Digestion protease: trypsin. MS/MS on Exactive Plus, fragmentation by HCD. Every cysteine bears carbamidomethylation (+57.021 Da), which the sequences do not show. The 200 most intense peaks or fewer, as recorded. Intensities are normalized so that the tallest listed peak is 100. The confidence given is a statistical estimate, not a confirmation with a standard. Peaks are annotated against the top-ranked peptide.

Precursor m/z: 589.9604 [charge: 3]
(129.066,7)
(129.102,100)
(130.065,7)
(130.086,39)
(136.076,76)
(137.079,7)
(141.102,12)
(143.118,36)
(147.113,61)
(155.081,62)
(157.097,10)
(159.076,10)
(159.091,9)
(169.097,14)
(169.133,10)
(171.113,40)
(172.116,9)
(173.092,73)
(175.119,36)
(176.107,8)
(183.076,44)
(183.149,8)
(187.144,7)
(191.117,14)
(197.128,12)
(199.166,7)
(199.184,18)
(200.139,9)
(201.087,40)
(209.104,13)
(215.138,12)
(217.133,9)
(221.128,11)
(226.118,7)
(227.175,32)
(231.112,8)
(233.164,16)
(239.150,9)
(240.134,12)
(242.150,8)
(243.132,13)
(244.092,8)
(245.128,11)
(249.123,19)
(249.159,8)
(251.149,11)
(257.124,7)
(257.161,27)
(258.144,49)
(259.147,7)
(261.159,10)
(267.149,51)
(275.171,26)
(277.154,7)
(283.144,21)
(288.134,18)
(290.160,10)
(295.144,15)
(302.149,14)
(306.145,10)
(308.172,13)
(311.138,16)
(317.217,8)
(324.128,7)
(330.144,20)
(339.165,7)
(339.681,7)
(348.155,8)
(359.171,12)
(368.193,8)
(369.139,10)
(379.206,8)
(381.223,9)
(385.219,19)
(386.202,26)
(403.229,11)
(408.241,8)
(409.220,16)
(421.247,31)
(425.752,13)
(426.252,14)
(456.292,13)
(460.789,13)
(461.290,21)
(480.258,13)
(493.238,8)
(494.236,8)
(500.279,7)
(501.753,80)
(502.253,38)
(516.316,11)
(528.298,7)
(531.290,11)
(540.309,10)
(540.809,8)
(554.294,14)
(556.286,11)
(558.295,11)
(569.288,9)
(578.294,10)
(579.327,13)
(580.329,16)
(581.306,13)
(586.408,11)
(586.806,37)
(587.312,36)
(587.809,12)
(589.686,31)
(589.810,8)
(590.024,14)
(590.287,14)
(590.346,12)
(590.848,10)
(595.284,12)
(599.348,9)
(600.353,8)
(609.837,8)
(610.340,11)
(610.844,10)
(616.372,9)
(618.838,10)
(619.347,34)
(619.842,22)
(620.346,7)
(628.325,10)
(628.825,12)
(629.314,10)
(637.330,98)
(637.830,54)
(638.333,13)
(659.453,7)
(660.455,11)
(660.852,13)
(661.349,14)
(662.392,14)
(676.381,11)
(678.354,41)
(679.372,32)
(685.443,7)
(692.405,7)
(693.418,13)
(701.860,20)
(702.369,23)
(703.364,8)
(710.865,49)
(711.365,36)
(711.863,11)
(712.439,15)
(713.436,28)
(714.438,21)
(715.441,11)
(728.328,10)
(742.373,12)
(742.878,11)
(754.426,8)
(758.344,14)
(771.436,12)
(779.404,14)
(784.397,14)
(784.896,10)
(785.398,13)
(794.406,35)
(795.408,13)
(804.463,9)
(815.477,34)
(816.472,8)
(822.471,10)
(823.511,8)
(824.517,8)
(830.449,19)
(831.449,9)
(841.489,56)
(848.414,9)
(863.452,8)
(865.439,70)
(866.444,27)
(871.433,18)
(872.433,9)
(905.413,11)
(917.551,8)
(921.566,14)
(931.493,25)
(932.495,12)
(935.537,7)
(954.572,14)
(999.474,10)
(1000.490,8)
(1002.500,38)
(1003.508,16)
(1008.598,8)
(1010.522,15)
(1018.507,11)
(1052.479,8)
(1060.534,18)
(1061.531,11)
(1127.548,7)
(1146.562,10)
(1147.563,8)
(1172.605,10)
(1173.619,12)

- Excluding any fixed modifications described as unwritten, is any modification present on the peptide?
  No, none.

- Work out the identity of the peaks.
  [(147.113, "y1 +K"), (275.171, "y2 +Q"), (403.229, "y3 +Q"), (516.316, "y4 +L"), (679.372, "y5 +Y"), (794.406, "y6 +D"), (865.439, "y7 +A"), (1002.500, "y8 +H"), (501.753, "y8++"), (558.295, "y9++ +L"), (1172.605, "y10 +G"), (586.806, "y10++"), (637.330, "y11++ +T"), (710.865, "y12++ +F"), (784.397, "y13++ +F"), (201.087, "b2 +EA"), (348.155, "b3 +F"), (129.102, "y1-H2O"), (130.086, "y1-NH3"), (257.161, "y2-H2O"), (258.144, "y2-NH3"), (385.219, "y3-H2O"), (386.202, "y3-NH3"), (848.414, "y7-NH3"), (493.238, "y8-NH3++"), (578.294, "y10-NH3++"), (628.325, "y11-H2O++"), (701.860, "y12-H2O++"), (183.076, "b2-H2O"), (330.144, "b3-H2O"), (173.092, "a2"), (288.134, "internal FTG-H2O"), (306.145, "internal FTG"), (308.172, "internal GLH"), (324.128, "internal HAD"), (379.206, "internal GLHA"), (409.220, "internal TGLH"), (136.076, "Y immonium"), (137.079, "Y immonium 13C"), (259.147, "y2-NH3 13C"), (502.253, "y8++ 13C"), (587.312, "y10++ 13C"), (587.809, "y10++ 13C2"), (628.825, "y11-H2O++ 13C"), (637.830, "y11++ 13C"), (638.333, "y11++ 13C2"), (711.365, "y12++ 13C"), (711.863, "y12++ 13C2"), (784.896, "y13++ 13C"), (795.408, "y6 13C"), (866.444, "y7 13C"), (1003.508, "y8 13C")]

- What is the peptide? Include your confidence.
  EAFFTGLHADYLQQK
Est. probability: 99%
Not ruled out: none in contention
Apparently also in the isolation window: VVCVGGGVGVAPVYPIAR/3 at m/z 590.66, with y1 175.119, b3 359.171, y4 456.292, b9 785.398, y7 815.477